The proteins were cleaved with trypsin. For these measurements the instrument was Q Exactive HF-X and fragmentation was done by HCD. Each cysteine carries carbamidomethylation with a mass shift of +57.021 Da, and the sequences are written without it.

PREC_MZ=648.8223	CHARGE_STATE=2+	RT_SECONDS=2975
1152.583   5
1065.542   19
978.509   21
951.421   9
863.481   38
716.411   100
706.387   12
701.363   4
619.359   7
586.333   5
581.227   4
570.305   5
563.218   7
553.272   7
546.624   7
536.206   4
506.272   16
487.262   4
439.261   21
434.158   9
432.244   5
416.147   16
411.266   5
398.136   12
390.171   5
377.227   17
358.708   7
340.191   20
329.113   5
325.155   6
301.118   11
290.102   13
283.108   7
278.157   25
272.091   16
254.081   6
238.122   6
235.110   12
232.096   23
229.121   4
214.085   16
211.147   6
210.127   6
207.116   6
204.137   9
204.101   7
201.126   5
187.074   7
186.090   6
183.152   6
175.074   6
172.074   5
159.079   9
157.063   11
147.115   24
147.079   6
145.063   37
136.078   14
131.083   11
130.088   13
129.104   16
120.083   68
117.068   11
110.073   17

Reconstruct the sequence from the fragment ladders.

A precursor at m/z 648.8223 with charge 2+ means a neutral mass of 1295.630 Da.

y ladder, read from the C-terminal end, beginning with water plus a proton (19.018):
y1 147.115: +128.097 = K
y2 278.157: +131.042 = M
y3 377.227: +99.070 = V
y4 506.272: +129.045 = E
y5 619.359: +113.087 = L/I
y6 716.411: +97.052 = P
y7 863.481: +147.070 = F
y8 978.509: +115.028 = D
y9 1065.542: +87.033 = S
y10 1152.583: +87.041 = S
Delta (MH+ - last y): 144.05 = possibly G + S

The b ions, taken from the N-terminus, build up from a proton (1.007):
b2 145.063: +144.056 = possibly G + S
b3 232.096: +87.033 = S
b5 434.158: +202.062 = possibly A + M, or D + S
b6 581.227: +147.069 = F

Combined: (144.056 Da)SSDFPLEVMK. These steps give only the mass of each gap. Each L may be isoleucine.

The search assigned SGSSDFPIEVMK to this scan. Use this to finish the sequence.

SG weighs 144.053, for the gap of 144.056.
Peptide mass: 1295.607 Da (calculated).

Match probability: 0.99
Matched peaks: 716.411 (y6), 120.083 (Imm-F), 863.481 (y7), 145.063 (b2), 278.157 (y2), 147.115 (y1), 232.096 (b3), 439.261 (int PIEV), 978.509 (y8), 340.191 (int PIE), 1065.542 (y9), 377.227 (y3), 129.104 (y1-18), 416.147 (b5-18), 272.091 (int SSD-18), 506.272 (y4), 214.085 (b3-18), 130.088 (y1-17), 290.102 (int SSD), 117.068 (a2), 301.118 (b4-18), 157.063 (int SS-18), 434.158 (b5), 204.101 (a3), 358.708 (y6^2+), 619.359 (y5), 563.218 (b6-18), 175.074 (int SS), 147.079 (int SS-28), 211.147 (int PI), 183.152 (int PI-28), 570.305 (int PIEVM), 432.244 (y7^2+), 1152.583 (y10), 201.126 (int EV-28), 487.262 (int FPIE), 581.227 (b6), 229.121 (int EV)